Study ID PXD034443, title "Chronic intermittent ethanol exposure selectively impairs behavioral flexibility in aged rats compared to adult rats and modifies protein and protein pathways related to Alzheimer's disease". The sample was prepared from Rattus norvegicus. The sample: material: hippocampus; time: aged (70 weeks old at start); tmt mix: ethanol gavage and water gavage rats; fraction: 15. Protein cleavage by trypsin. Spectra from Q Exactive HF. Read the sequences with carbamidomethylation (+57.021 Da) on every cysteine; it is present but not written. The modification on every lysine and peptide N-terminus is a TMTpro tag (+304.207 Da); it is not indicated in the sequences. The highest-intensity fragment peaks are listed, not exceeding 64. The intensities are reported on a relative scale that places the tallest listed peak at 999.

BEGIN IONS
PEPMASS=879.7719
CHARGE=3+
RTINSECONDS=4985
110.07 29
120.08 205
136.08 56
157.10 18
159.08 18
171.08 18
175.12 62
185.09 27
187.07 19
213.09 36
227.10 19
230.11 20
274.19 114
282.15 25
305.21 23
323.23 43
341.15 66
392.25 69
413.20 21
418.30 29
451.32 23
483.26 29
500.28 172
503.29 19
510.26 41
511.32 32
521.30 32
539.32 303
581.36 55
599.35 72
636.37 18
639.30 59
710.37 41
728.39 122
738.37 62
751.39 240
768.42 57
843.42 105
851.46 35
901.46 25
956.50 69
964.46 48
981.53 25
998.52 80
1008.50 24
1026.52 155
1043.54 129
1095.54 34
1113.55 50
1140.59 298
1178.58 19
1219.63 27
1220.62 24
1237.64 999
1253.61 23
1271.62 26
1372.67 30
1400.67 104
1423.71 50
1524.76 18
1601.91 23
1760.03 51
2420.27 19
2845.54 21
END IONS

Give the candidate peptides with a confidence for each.
- SFPDQFSTGEPPSLDEVPEVR: confident, 99%

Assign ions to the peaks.
175.12 y1; 274.19 y2; 500.28 y4; 599.35 y5; 728.39 y6; 843.42 y7; 956.50 y8; 1043.54 y9; 1140.59 y10; 1237.64 y11; 1423.71 y13; 1524.76 y14; 392.25 b1; 539.32 b2; 636.37 b3; 751.39 b4; 1026.52 b6; 1113.55 b7; 1271.62 b9; 1400.67 b10; 483.26 y4-NH3; 1219.63 y11-H2O; 1220.62 y11-NH3; 521.30 b2-H2O; 1008.50 b6-H2O; 1095.54 b7-H2O; 1253.61 b9-H2O; 511.32 a2; 1372.67 a10; 157.10 internal PS-CO; 159.08 internal TG; 185.09 internal PS; 187.07 internal GE; 213.09 internal PD; 227.10 internal EP; 282.15 internal PPS; 341.15 internal PDQ; 413.20 internal PSLD; 510.26 internal PPSLD; 639.30 internal PPSLDE; 120.08 imm(F); 305.21 cleaved tag

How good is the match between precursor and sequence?
Taking 879.7716 as the calculated m/z, the error equals +0.3 ppm.